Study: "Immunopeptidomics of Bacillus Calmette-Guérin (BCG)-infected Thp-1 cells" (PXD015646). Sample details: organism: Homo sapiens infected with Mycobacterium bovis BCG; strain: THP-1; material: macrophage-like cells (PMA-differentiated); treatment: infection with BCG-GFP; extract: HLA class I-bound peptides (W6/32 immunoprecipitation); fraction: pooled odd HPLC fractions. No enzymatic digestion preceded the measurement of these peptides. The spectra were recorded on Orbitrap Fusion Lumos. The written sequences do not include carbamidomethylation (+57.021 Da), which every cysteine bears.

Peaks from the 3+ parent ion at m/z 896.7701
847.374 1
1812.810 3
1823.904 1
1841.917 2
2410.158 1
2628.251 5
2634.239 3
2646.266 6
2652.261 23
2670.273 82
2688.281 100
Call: GGFGPGKMDSRGEHRQDRRERPY
Posterior probability: 60%
Also possible: something unlisted [40%]
Measured neutral mass: 2687.288 Da
Matched peaks: parent 2688.281, b17 1812.810, y14 1841.917, b21 2410.158, y14-H2O 1823.904, b9 847.374